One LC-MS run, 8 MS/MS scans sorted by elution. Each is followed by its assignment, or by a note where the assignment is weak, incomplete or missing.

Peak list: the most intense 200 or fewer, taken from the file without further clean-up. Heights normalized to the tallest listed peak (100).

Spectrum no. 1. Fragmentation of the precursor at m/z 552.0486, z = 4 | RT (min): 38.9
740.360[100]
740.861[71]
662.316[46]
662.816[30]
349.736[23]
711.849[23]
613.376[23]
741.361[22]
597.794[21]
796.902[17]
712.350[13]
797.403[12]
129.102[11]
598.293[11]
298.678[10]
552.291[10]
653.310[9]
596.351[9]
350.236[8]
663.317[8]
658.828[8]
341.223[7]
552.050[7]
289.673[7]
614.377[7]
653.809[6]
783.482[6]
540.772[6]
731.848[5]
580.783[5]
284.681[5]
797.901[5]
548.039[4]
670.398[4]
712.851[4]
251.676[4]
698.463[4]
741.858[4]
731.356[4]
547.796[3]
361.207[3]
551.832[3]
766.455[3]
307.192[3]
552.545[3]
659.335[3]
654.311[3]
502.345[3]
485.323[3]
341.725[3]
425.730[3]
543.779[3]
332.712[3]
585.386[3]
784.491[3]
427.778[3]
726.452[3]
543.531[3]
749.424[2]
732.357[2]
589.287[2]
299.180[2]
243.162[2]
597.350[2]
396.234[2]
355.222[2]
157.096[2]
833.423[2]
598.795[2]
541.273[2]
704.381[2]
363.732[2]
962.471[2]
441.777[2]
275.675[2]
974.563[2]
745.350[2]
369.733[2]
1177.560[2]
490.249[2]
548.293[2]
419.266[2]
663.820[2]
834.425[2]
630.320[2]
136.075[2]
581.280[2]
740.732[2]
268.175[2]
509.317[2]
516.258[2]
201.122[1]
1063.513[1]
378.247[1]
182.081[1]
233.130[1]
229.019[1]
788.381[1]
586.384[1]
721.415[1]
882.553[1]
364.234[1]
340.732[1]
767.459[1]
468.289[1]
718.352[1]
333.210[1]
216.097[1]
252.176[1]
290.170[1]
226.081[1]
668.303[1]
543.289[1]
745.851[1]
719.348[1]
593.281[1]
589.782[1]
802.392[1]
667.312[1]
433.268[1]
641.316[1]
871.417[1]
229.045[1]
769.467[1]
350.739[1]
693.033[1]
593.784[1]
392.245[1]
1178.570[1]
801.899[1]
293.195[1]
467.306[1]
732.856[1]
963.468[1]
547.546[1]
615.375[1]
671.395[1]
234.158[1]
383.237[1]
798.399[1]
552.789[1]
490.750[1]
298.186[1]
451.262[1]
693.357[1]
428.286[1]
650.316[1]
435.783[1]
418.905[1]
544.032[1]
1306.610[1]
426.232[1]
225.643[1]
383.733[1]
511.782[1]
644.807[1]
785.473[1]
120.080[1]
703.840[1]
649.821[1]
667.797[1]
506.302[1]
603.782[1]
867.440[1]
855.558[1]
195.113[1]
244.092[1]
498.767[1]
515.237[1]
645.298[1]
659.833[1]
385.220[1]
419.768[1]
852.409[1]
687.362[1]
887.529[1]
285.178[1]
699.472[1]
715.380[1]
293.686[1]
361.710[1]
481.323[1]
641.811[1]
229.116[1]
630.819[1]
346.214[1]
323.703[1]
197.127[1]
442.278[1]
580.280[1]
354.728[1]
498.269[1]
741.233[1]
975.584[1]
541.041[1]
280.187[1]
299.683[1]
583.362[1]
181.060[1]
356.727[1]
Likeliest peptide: KRLSQIGVENTEENRRLY
Assignment confidence: near certain
Runners-up: none close
Molecular formula: C93H157N31O31
Error: -0.4 ppm
Species: Homo sapiens
Marked peaks: 129.102: int(GV-CO), 136.075: imm. Y, 157.096: int(GV), 182.081: y1, 201.122: int(LS), 216.097: int(SQ), 226.081: int(EN-H2O), 229.116: int(VE), 234.158: b4-H2O++, 243.162: b4++, 244.092: int(EN), 268.175: b2-NH3, 298.186: b5-H2O++, 298.678: b5-NH3++, 299.180: b5-NH3++ iso1, 299.683: b5-NH3++ iso2, 307.192: b5++, 354.728: b6-H2O++, 355.222: b6-NH3++, 361.207: y5++, 361.710: y5++ iso1, 363.732: b6++, 364.234: b6++ iso1, 383.237: b7-H2O++, 383.733: b7-NH3++, 392.245: b7++, 425.730: y6++, 426.232: y6++ iso1, 433.268: b8-NH3++, 441.777: b8++, 442.278: b8++ iso1, 451.262: y3, 467.306: b4-H2O, 468.289: b4-NH3, 485.323: b4, 490.249: y7++, 490.750: y7++ iso1, 506.302: b9++, 540.772: y8++, 541.273: y8++ iso1, 547.546: p-H2O++++, 547.796: p-NH3++++, 552.050: p++++, 589.287: y9-NH3++, 596.351: b5-NH3, 597.350: b5-NH3 iso1, 597.794: y9++, 598.293: y9++ iso1, 598.795: y9++ iso2, 613.376: b5, 614.377: b5 iso1, 615.375: b5 iso2, 653.310: y10-H2O++, 653.809: y10-H2O++ iso1, 654.311: y10-H2O++ iso2, 662.316: y10++, 662.816: y10++ iso1, 663.317: y10++ iso2, 663.820: y10++ iso3, 693.033: y17+++, 698.463: a6, 699.472: a6 iso1, 704.381: y5-NH3, 711.849: y11++, 712.350: y11++ iso1, 712.851: y11++ iso2, 721.415: y5, 726.452: b6, 731.356: y12-H2O++, 731.848: y12-NH3++, 740.360: y12++, 740.861: y12++ iso1, 741.361: y12++ iso2, 741.858: y12++ iso3, 766.455: b7-NH3, 767.459: b7-NH3 iso1, 783.482: b7, 784.491: b7 iso1, 788.381: y13-NH3++, 796.902: y13++, 797.403: y13++ iso1, 797.901: y13++ iso2, 798.399: y13++ iso3, 833.423: y6-NH3, 834.425: y6-NH3 iso1, 852.409: y14-NH3++, 882.553: b8, 962.471: y7-NH3, 963.468: y7-NH3 iso1, 1063.513: y8-NH3, 1177.560: y9-NH3, 1178.570: y9-NH3 iso1, 1306.610: y10-NH3

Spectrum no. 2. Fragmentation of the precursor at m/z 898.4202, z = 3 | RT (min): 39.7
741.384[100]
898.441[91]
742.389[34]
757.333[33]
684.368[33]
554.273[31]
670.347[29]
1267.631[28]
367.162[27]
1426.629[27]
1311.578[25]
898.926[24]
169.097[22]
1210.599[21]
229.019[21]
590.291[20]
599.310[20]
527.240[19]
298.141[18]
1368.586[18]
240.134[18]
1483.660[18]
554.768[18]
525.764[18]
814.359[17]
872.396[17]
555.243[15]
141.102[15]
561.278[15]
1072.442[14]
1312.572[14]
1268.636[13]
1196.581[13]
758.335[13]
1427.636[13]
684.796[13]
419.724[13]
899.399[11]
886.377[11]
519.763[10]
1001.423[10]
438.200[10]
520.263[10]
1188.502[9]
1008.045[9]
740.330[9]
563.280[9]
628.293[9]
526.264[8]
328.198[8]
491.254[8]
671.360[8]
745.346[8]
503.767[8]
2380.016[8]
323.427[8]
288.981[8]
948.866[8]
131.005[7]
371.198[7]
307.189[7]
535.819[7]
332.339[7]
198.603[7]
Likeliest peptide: (cam)-KAAEAAAAPAESAAPAAGEEPSKEEGEP
Assignment confidence: toss-up
Runners-up: none close
Marked peaks: 141.102: int(AP-CO), 169.097: int(AP), 240.134: b2-NH3, 298.141: int(PAE), 328.198: b3, 371.198: b8++, 419.724: b9++, 519.763: b11++, 520.263: b11++ iso1, 527.240: int(PAESAA), 554.273: b12-H2O++, 554.768: b12-NH3++, 555.243: int(PAAGEE), 563.280: b12++, 590.291: b13-NH3++, 599.310: b6, 628.293: int(PSKEEG), 670.347: b7, 740.330: y15-H2O++, 741.384: b8, 742.389: b8 iso1, 757.333: y7-H2O, 758.335: y7-H2O iso1, 872.396: y8, 1001.423: y9, 1196.581: b13, 1267.631: b14, 1268.636: b14 iso1, 1311.578: y13-H2O, 1312.572: y13-H2O iso1, 1426.629: y14, 1427.636: y14 iso1

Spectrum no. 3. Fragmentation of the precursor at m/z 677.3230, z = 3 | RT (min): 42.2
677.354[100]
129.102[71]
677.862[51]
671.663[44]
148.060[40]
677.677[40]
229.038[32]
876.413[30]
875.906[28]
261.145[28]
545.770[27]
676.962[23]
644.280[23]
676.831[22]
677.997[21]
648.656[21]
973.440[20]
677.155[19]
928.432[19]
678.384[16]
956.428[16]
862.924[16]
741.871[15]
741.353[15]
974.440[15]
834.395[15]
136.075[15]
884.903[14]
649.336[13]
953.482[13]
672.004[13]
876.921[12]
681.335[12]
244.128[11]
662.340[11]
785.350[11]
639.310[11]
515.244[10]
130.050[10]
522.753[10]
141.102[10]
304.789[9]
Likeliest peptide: KEDAAEETVKPGPEEGTLE at M+1
Assignment confidence: very likely
Runners-up: none close
Molecular formula: C85H137N21O36
Species: Homo sapiens
Marked peaks: 130.050: y1-H2O, 148.060: y1, 261.145: y2, 515.244: b5, 644.280: b6, 741.353: b14++, 834.395: b16++, 875.906: b17-H2O++, 876.413: b17-H2O++ iso1, 876.921: b17-H2O++ iso2, 884.903: b17++, 928.432: y9, 956.428: b9-NH3, 973.440: b9, 974.440: b9 iso1

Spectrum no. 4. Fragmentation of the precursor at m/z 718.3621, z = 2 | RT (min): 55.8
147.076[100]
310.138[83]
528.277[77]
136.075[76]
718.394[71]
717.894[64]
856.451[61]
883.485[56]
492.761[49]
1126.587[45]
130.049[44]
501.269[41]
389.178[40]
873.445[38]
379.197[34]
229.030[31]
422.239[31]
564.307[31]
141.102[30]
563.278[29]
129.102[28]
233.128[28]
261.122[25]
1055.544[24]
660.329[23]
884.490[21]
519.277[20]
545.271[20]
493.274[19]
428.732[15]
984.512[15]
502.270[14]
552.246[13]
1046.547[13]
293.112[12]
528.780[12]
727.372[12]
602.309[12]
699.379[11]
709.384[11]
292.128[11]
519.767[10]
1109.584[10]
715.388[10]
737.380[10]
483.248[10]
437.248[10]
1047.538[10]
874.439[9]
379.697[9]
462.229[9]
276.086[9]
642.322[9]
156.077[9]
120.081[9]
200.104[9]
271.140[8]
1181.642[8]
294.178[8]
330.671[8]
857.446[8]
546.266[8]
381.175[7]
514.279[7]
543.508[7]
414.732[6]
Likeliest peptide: GKEFTPPVQAAYQ
Assignment confidence: likely
Runners-up: KE(cam)FTPPVQAAYQ, long shot
Different peptides fit this precursor.
Marked peaks under the best match: 120.081: imm. F, 130.049: y1-NH3, 136.075: imm. Y, 147.076: y1, 200.104: int(QA), 271.140: int(QAA), 292.128: y2-H2O, 293.112: y2-NH3, 294.178: int(PPV), 310.138: y2, 330.671: b6++, 379.197: b7++, 379.697: b7++ iso1, 381.175: y3, 422.239: int(PPVQ), 428.732: b8++, 462.229: b4, 492.761: b9++, 493.274: int(PPVQA), 519.277: b10-H2O++, 519.767: b10-NH3++, 528.277: b10++, 528.780: b10++ iso1, 545.271: b5-H2O, 563.278: b5, 642.322: b6-H2O, 660.329: b6, 856.451: b8, 873.445: y8, 984.512: b9, 1055.544: b10, 1126.587: b11

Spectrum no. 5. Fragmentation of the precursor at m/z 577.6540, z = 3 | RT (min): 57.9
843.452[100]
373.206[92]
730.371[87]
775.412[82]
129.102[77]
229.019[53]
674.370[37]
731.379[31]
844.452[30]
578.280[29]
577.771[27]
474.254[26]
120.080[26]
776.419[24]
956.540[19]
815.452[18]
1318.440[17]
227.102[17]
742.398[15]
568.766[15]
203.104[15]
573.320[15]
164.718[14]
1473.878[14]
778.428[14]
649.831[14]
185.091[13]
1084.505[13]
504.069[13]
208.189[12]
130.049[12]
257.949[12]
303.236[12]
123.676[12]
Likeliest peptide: KGISQTN(deam)LITTVTPEK
Assignment confidence: likely
Runners-up: KGISQ(deam)TNLITTVTPEK, long shot
Localization is not certain.
Species: Homo sapiens
Marked peaks under the best match: 129.102: y1-H2O, 227.102: int(PE), 373.206: y3, 474.254: y4, 573.320: y5, 674.370: y6, 730.371: b7, 731.379: b7 iso1, 775.412: y7, 776.419: y7 iso1, 815.452: a8, 843.452: b8, 844.452: b8 iso1, 956.540: b9

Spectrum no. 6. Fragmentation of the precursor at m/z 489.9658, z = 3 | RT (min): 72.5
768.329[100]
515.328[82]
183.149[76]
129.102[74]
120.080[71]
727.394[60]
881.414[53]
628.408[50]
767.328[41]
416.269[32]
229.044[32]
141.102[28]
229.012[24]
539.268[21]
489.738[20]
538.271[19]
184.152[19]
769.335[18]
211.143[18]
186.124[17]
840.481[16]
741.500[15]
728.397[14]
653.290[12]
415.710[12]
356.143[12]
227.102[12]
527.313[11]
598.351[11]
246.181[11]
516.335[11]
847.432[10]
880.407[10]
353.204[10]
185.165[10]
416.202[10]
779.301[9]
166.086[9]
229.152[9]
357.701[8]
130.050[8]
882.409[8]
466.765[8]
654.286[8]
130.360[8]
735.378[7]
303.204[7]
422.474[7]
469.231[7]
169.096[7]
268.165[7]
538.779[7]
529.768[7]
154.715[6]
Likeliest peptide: K(cam)VLEAELLVLRQ
Assignment confidence: long shot
Runners-up: KVLE(cam)AELLVLRQ, long shot; (cam)-KVLEAELLVLRQ, long shot
Localization is not certain.
Marked peaks under the best match: 130.050: y1-NH3, 268.165: b2-NH3, 416.269: y3, 515.328: y4, 516.335: y4 iso1, 527.313: b4, 598.351: b5, 628.408: y5, 727.394: b6, 728.397: b6 iso1, 741.500: y6, 840.481: b7

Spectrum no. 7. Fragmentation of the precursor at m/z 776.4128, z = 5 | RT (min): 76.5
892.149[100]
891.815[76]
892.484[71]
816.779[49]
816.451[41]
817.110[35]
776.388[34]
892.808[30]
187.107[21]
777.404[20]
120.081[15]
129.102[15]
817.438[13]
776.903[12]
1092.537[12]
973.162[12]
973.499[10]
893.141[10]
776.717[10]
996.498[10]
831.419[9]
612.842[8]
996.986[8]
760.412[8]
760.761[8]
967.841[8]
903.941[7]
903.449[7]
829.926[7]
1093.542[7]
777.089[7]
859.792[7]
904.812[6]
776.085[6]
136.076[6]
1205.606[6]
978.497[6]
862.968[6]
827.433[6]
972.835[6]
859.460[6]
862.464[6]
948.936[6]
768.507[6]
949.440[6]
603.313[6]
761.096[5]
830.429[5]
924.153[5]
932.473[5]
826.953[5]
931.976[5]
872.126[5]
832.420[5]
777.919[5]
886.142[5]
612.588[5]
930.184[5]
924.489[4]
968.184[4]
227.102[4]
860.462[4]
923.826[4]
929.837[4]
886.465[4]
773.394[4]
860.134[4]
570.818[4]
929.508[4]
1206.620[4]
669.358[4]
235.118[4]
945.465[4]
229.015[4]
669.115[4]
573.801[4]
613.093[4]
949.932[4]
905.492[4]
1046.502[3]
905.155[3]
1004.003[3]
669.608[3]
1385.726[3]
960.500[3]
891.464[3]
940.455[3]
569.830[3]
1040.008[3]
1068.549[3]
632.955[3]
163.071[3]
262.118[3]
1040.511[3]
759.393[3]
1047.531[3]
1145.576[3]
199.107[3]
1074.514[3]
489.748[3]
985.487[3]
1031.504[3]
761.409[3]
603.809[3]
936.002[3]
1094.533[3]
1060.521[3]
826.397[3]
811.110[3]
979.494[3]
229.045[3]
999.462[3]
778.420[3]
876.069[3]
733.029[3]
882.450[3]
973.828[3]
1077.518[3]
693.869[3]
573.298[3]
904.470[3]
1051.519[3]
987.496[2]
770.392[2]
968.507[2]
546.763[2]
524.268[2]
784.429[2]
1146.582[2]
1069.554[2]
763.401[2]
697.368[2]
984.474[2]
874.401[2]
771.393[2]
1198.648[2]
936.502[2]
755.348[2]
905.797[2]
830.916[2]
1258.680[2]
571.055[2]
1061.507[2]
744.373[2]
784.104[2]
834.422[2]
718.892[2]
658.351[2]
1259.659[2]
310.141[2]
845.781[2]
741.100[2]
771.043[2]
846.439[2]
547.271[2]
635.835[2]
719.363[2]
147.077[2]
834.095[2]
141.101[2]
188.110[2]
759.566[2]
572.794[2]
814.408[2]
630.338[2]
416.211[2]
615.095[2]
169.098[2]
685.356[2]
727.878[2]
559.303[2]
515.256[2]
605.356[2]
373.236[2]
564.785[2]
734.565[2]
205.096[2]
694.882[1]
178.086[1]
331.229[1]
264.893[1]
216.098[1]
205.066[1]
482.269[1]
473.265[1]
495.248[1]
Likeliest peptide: KSQSLTN(deam)AFNLPEPAPPRPSLSQDEVKAETIRSLR
Assignment confidence: toss-up
Runners-up: KSQ(deam)SLTNAFNLPEPAPPRPSLSQDEVKAETIRSLR, long shot
Localization is not certain.
Marked peaks under the best match: 120.081: imm. F, 199.107: b2-NH3, 373.236: y6++, 416.211: b8++, 489.748: b9++, 546.763: b10++, 603.313: b11++, 603.809: b11++ iso1, 760.412: y20+++, 784.104: y21+++, 814.408: b8-NH3, 816.451: y14++, 831.419: b8, 832.420: b8 iso1, 859.460: y23+++, 859.792: y23+++ iso1, 891.815: y24+++, 892.149: y24+++ iso1, 892.484: y24+++ iso2, 929.508: y25+++, 929.837: y25+++ iso1, 978.497: b9, 979.494: b9 iso1, 1074.514: b10-H2O, 1092.537: b10, 1093.542: b10 iso1, 1205.606: b11

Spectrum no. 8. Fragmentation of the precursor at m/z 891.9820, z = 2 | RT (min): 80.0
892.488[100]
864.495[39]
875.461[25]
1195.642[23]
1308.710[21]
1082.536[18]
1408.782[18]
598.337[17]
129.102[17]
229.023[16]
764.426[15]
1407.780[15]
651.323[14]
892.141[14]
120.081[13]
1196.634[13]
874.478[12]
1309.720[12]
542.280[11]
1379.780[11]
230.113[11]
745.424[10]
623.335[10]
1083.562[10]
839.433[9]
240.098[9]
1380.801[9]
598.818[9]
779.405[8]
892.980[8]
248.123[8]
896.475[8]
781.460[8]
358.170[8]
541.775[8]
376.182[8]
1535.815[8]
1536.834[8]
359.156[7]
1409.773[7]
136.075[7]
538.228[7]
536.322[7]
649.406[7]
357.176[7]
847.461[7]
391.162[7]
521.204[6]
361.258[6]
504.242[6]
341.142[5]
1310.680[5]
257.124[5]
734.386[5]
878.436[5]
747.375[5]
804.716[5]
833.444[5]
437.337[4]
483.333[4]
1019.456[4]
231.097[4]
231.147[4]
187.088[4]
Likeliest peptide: PVTRVLDDGELLVQQT
Assignment confidence: very likely
Runners-up: none close
Molecular formula: C77H131N21O27
Error: -1.6 ppm
Species: Homo sapiens
Marked peaks: 230.113: y2-H2O, 231.097: y2-NH3, 248.123: y2, 358.170: y3-H2O, 359.156: y3-NH3, 376.182: y3, 536.322: b5-NH3, 541.775: b10++, 649.406: b6-NH3, 734.386: y13-H2O++, 764.426: b7-NH3, 781.460: b7, 896.475: b8, 1082.536: b10, 1195.642: b11, 1308.710: b12, 1309.720: b12 iso1, 1379.780: a13, 1407.780: b13, 1408.782: b13 iso1, 1409.773: b13 iso2, 1535.815: b14

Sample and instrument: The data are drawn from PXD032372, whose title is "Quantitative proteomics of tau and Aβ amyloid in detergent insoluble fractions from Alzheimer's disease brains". The specimen is from Homo sapiens. Experimental condition: material: frontal cortex; clinical group: Alzheimer's disease. enzyme=Lys-N. Spectra were acquired by HCD fragmentation; the instrument was Orbitrap Eclipse.